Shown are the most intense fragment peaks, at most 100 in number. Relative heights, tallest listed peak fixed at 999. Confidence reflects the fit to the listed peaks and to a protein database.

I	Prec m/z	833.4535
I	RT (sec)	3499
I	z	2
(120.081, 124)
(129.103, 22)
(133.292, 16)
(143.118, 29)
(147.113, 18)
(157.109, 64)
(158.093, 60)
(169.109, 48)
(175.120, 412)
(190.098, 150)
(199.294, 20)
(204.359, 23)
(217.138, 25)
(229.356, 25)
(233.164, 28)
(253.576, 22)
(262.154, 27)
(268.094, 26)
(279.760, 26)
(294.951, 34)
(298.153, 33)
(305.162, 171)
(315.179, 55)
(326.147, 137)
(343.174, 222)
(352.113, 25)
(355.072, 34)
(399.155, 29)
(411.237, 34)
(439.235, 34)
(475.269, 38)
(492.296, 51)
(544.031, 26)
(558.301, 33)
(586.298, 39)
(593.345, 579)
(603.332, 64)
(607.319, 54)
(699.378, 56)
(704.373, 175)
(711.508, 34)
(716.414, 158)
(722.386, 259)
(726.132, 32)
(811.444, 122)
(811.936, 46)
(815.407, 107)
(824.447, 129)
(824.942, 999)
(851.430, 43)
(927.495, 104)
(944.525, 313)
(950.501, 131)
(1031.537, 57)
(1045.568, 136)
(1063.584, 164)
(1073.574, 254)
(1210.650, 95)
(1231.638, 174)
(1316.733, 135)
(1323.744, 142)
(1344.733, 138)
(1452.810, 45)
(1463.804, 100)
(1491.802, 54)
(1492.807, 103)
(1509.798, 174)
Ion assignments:
ion	m/z
y1 +R	175.120
y4 +GLF	492.296
y5 +T	593.345
y6 +E	722.386
y7 +E	851.430
y8 +V	950.501
y9 +L	1063.584
y10 +F	1210.650
y11 +L	1323.744
y13 +GE	1509.798
b3 +RGE	343.174
b5 +LF	603.332
b6 +L	716.414
b8 +VE	944.525
b9 +E	1073.574
b11 +TG	1231.638
b12 +L	1344.733
b13 +F	1491.802
y1-H2O	157.109
y1-NH3	158.093
y2-NH3	305.162
y4-NH3	475.269
y6-H2O	704.373
y9-H2O	1045.568
b3-NH3	326.147
b4-NH3	439.235
b5-NH3	586.298
b8-NH3	927.495
b11-H2O++	607.319
a3	315.179
a12	1316.733
a13	1463.804
precursor-H2O++	824.447
precursor-NH3++	824.942
immonium F	120.081
Proposed peptides: {"RGELFLVEETGLFR": "99%"}
Mods: none; Elemental formula: C76H120N20O22; Precursor error: +2.3 ppm; Matched intensity: 82%; Bond coverage: 12 of 13; Neutral mass: 1664.892 Da

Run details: Source species: Homo sapiens. Cleaved with trypsin. The fragmentation method was HCD.